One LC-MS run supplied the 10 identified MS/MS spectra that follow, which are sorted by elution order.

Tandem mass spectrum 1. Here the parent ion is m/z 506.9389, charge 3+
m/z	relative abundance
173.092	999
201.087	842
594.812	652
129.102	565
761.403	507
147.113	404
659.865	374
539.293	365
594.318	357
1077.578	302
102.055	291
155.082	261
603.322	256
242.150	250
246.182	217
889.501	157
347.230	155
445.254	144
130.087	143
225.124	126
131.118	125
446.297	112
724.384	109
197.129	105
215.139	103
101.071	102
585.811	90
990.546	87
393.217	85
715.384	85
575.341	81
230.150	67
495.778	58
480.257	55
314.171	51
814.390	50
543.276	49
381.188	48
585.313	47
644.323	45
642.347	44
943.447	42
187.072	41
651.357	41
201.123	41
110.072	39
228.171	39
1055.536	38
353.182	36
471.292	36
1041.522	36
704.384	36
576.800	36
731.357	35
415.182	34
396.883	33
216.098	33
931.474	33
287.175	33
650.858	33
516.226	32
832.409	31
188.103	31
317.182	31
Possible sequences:
1. AEIQSTKGEEVTVK	99%
Mods: none
Annotation:
a2: 173.092
b2: 201.087
y11-NH3^2: 594.812
y1-H2O: 129.102
y7: 761.403
y1: 147.113
y12^2: 659.865
y10^2: 539.293
y11-H2O^2: 594.318
y10: 1077.578
Imm-E: 102.055
y11^2: 603.322
internal IQ: 242.150
y2: 246.182
y8: 889.501
y3: 347.230
y8^2: 445.254
y1-NH3: 130.087
y4: 446.297
y13^2: 724.384
y4-NH3^2: 215.139
Imm-Q: 101.071
y9: 990.546
y13-H2O^2: 715.384
y5: 575.341
internal TK: 230.150
y9^2: 495.778
b3: 314.171
internal GE: 187.072
y12-NH3^2: 651.357
internal VT: 201.123
y2-H2O: 228.171
y6: 704.384
internal GEEV: 415.182
internal QS: 216.098
y12-H2O^2: 650.858
internal QS-CO: 188.103
internal STK: 317.182

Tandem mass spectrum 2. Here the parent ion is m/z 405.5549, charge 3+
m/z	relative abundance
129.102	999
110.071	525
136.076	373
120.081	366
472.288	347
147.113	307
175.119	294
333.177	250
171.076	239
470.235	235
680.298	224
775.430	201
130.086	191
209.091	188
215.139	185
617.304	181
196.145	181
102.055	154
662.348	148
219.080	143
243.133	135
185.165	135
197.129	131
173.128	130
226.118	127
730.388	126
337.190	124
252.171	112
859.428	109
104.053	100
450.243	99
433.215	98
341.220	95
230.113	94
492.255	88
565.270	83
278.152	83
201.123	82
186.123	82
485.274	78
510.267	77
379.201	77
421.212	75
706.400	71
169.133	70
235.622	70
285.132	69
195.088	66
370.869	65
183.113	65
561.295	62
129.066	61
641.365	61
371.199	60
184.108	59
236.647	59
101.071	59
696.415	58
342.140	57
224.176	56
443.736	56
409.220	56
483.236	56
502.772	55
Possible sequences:
1. NKLEIFHGEK	99%
Mods: none
Annotation:
y1-H2O: 129.102
Imm-H: 110.071
Imm-F: 120.081
y1: 147.113
y3: 333.177
y4: 470.235
y1-NH3: 130.086
y5: 617.304
Imm-E: 102.055
b2-NH3: 226.118
y6: 730.388
y7: 859.428
b4: 485.274
y7-H2O^2: 421.212
y4^2: 235.622

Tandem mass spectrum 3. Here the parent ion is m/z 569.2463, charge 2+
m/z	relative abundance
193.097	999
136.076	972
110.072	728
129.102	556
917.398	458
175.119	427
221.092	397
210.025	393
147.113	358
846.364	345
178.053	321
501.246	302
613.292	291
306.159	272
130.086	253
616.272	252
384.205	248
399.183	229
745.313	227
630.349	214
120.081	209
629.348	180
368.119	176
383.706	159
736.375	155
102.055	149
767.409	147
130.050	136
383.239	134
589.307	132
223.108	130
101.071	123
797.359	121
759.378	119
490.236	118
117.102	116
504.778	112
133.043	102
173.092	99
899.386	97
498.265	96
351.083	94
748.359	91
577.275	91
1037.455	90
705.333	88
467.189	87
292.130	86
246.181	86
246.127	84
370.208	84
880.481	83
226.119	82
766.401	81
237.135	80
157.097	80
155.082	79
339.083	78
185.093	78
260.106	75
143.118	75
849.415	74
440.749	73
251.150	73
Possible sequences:
1. GYATEDYYR	99%
Mods: none
Annotation:
a2: 193.097
Imm-Y: 136.076
y7: 917.398
y1: 175.119
b2: 221.092
y6: 846.364
y3: 501.246
y4: 616.272
y5: 745.313
Imm-E: 102.055
y7-H2O: 899.386
b3: 292.130

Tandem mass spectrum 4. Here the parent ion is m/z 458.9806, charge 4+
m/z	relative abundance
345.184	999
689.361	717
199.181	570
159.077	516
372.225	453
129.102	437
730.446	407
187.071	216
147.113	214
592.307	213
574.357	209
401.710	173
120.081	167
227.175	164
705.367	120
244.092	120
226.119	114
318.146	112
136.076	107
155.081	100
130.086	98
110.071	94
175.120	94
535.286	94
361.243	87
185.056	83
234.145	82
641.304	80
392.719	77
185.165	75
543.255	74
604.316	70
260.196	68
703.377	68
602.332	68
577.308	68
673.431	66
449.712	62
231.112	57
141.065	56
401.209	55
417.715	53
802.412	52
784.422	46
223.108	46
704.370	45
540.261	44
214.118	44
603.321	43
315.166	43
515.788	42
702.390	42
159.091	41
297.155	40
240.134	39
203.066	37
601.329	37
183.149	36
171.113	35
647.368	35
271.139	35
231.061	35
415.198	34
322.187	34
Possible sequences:
1. DDTKEDVFVHQTAISK	90%
Mods: none
Annotation:
y1-H2O: 129.102
y1: 147.113
Imm-F: 120.081
y1-NH3: 130.086
Imm-H: 110.071
y2: 234.145
y7^2: 392.719
y7: 784.422
y9^2: 515.788
a2: 203.066
y6: 647.368
b2: 231.061

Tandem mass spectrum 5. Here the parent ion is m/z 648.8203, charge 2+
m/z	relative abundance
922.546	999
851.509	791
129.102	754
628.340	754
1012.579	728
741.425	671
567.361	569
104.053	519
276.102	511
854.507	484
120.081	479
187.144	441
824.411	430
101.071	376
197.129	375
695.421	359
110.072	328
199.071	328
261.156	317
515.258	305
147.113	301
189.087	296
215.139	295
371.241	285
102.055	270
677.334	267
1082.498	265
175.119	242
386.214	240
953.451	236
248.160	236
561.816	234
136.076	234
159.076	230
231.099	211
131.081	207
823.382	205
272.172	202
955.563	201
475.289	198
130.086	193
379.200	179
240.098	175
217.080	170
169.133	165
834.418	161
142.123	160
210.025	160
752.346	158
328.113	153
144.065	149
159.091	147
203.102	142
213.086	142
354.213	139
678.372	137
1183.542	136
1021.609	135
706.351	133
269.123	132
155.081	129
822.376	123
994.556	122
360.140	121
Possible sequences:
1. LTEEFSDTLNK	99%
Mods: none
Annotation:
y1-H2O: 129.102
Imm-F: 120.081
a2: 187.144
y7: 824.411
b2-H2O: 197.129
y2: 261.156
y1: 147.113
b2: 215.139
Imm-E: 102.055
y6: 677.334
y9: 1082.498
y8: 953.451
y4: 475.289
y1-NH3: 130.086
y10: 1183.542
internal TEE: 360.140

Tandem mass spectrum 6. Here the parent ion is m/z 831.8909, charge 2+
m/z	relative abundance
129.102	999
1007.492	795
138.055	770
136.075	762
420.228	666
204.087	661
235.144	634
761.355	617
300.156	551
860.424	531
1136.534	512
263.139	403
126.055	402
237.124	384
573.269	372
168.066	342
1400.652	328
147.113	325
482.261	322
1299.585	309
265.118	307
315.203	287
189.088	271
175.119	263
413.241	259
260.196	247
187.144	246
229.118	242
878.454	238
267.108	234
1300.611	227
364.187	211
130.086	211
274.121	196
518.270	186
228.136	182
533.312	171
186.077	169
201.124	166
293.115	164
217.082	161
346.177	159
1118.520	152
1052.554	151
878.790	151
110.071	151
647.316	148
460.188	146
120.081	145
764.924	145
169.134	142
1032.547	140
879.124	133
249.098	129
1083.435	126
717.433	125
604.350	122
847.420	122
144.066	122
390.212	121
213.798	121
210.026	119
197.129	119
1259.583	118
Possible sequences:
1. VYTYEFVNEQTNR	99%
Mods: none
Annotation:
y8: 1007.492
Imm-Y: 136.075
a2: 235.144
y6: 761.355
y7: 860.424
y9: 1136.534
b2: 263.139
y11: 1400.652
y1: 175.119
b3: 364.187
y4: 518.270
b3-H2O: 346.177
y9-H2O: 1118.520
y5: 647.316
Imm-F: 120.081
y3: 390.212

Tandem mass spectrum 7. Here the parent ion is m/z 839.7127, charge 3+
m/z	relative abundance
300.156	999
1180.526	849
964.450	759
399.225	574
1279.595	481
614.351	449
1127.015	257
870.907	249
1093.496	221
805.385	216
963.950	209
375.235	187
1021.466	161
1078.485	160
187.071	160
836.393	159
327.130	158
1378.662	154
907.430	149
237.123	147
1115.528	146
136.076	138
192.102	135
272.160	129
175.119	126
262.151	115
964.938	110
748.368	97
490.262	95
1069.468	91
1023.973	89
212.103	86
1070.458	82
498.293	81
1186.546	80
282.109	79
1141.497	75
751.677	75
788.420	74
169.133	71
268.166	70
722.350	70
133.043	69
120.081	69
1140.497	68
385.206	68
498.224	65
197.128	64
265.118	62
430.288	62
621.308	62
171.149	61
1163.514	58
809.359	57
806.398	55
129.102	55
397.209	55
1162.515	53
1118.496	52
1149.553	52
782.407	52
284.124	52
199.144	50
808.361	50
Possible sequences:
1. YTPNDWMNSNQGNYLSSDRVR	90%
Mods: none
Annotation:
y19^2: 1127.015
y15^2: 870.907
y14^2: 805.385
y16^2: 963.950
y17^2: 1021.466
y18^2: 1078.485
internal PND: 327.130
a2: 237.123
Imm-Y: 136.076
y1: 175.119
y13^2: 748.368
y18-H2O^2: 1069.468
y19^3: 751.677
b2: 265.118
y3: 430.288
y19-NH3^2: 1118.496
Further peaks fit a co-eluting peptide: DAIVVSEGANTMDISR/2 at m/z 839.41, with b2 187.071, y2 262.151, b3 300.156, y3 375.235, b4 399.225, y4 490.262, b5 498.293, y5 621.308, y6 722.350, y7 836.393, y8 907.430, y9 964.450, y10 1093.496, y11 1180.526, y12 1279.595, y13 1378.662

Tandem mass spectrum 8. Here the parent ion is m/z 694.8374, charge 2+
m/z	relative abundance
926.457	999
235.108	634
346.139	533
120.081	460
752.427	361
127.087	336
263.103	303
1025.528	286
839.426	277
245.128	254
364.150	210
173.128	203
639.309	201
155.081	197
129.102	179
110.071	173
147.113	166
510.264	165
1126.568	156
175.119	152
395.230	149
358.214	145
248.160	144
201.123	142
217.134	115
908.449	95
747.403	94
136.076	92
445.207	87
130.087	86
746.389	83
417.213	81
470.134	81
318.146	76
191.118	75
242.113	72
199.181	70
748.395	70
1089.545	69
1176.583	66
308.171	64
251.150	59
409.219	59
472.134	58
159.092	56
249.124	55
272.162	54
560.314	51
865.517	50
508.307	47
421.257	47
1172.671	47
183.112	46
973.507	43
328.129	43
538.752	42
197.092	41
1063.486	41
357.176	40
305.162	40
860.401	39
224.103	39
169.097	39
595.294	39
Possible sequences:
1. DFTVSSLETSFR	99%
Mods: none
Annotation:
y8: 926.457
a2: 235.108
b3-H2O: 346.139
Imm-F: 120.081
b2: 263.103
y9: 1025.528
y7: 839.426
b3: 364.150
internal TV-CO: 173.128
y5: 639.309
y4: 510.264
y10: 1126.568
y1: 175.119
internal TV: 201.123
y8-H2O: 908.449
b4-H2O: 445.207
y3: 409.219
internal FT: 249.124
internal TV-H2O: 183.112
y2-NH3: 305.162

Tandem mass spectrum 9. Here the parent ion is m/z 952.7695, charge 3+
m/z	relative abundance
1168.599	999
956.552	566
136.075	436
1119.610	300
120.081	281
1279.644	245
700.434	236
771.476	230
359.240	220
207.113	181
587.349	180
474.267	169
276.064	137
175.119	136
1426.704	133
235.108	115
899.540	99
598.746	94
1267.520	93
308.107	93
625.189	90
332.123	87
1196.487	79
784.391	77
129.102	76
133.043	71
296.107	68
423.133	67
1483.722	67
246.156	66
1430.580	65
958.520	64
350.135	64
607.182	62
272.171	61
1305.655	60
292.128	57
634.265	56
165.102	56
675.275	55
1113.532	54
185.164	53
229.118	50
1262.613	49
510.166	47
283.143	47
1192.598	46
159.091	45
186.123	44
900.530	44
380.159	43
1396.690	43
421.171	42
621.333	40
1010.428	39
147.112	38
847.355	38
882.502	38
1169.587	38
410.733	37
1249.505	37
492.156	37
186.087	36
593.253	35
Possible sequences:
1. AYGETAKEC[Carbamidomethyl]ADAYFC[Carbamidomethyl]YGQALLDLAR	99%
Mods: carbamidomethylation on C9 and carbamidomethylation on C15
Annotation:
y9: 956.552
Imm-Y: 136.075
y10: 1119.610
Imm-F: 120.081
y11: 1279.644
y6: 700.434
y7: 771.476
y3: 359.240
a2: 207.113
y5: 587.349
y4: 474.267
y1: 175.119
y12: 1426.704
b2: 235.108
b11^2: 598.746
b12: 1267.520
internal FC[Carbamidomethyl]: 308.107
internal YGE-H2O: 332.123
b11: 1196.487
Imm-C(cam): 133.043
y2: 246.156
b13: 1430.580
internal YGE: 350.135
b3: 292.128
b12^2: 634.265
internal LD: 229.118
y11-NH3: 1262.613
b4: 421.171
b9: 1010.428
y8-NH3: 882.502
b12-H2O: 1249.505
internal GQ: 186.087
b6: 593.253

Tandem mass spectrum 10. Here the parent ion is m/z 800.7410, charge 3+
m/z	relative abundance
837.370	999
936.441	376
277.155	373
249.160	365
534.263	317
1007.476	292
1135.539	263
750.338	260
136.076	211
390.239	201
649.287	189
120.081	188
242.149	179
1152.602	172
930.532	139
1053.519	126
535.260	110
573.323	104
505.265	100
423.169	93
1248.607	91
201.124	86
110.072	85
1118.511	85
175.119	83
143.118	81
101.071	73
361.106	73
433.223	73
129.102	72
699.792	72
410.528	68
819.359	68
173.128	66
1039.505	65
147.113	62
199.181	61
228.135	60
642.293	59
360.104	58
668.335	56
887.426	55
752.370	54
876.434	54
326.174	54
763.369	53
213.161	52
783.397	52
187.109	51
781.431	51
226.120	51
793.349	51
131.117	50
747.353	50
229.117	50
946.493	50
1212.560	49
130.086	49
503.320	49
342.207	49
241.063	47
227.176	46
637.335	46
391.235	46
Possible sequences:
1. IYLLDYTGNVLQAVSTDTNGSR	99%
Mods: none
Annotation:
y8: 837.370
y9: 936.441
b2: 277.155
a2: 249.160
y5: 534.263
y10: 1007.476
y11: 1135.539
y7: 750.338
Imm-Y: 136.076
b3: 390.239
y6: 649.287
internal LQ: 242.149
b10: 1152.602
b9: 1053.519
internal YLLD: 505.265
y12: 1248.607
internal LD-CO: 201.124
y11-NH3: 1118.511
y1: 175.119
Imm-Q: 101.071
y4: 433.223
y8-H2O: 819.359
internal LL-CO: 199.181
internal VL: 213.161
internal VS: 187.109
internal LD: 229.117
b4: 503.320
internal LL: 227.176

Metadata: organism=Dreissena rostriformis bugensis. Experimental condition: material: digestive gland. Proteins were proteolysed with trypsin. Mass spectrometer used: Q Exactive HF-X.